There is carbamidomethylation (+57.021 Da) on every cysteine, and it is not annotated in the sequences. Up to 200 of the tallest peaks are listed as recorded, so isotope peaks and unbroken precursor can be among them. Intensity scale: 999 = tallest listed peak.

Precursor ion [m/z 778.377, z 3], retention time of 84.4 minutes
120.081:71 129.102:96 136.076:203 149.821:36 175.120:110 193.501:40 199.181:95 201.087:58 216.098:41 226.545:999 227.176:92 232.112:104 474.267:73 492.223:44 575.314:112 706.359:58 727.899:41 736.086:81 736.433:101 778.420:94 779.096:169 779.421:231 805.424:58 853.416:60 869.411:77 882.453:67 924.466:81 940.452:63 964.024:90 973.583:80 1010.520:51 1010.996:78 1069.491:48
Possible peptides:
- LLYPTM[Oxidation]QSSTAEAAFMTGLER (confidence 85%)
- anything else (confidence 15%)
Chemical formula: C101H161N25O34S2
Monoisotopic mass: 2332.1079 Da
Source protein: non-reducing end alpha-L-arabinofuranosidase (FOMPIDRAFT_47951, S8DV44)
Order not shown by the fragments: Y3-A13, G18-E20
Identified fragments:
imm F	120.081
imm Y	136.076
y1	175.120
a2	199.181
b2	227.176
y4	474.267
y5	575.314
y6	706.359
y7	853.416
y8	924.466

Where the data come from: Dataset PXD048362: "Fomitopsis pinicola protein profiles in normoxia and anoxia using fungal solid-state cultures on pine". Biological source: Fomitopsis pinicola. Enzyme used for proteolysis: trypsin. MS/MS acquired on Orbitrap Exploris 480.